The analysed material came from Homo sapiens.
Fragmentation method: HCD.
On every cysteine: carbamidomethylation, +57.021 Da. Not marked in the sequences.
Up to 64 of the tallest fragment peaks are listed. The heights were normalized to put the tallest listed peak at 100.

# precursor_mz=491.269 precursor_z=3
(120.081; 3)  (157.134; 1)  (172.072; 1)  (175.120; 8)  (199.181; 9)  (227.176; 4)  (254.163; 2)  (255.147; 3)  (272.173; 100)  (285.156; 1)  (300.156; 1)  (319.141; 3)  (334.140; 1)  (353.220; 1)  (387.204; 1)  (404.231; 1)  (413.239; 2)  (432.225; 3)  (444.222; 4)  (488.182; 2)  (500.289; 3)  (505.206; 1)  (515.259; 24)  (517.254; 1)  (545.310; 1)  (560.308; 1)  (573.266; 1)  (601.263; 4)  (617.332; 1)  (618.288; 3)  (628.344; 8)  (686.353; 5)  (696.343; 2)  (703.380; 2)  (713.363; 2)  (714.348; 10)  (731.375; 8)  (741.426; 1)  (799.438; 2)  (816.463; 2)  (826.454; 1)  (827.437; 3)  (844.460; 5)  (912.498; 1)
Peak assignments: 120.081 -> immonium F, 172.072 -> internal GN, 175.120 -> y1, 199.181 -> a2, 227.176 -> b2, 254.163 -> y2-H2O, 255.147 -> y2-NH3, 272.173 -> y2, 285.156 -> internal GNL, 300.156 -> internal LGE, 319.141 -> internal FGN, 334.140 -> internal GEF, 387.204 -> y3, 413.239 -> b4, 432.225 -> internal FGNL, 444.222 -> y4, 515.259 -> y5, 560.308 -> b5, 617.332 -> b6, 628.344 -> y6, 703.380 -> a7, 713.363 -> b7-H2O, 714.348 -> b7-NH3, 731.375 -> b7, 741.426 -> y7, 816.463 -> a8, 826.454 -> b8-H2O, 827.437 -> b8-NH3, 844.460 -> b8, 912.498 -> y9
ID: ILGEFGNLIAGDPR (99%)
Mods: none
Calculated mass: 1470.7831 Da
Intensity explained: 88%
Precursor neutral mass: 1470.785 Da
Order not fixed by the main ion series: G3-E4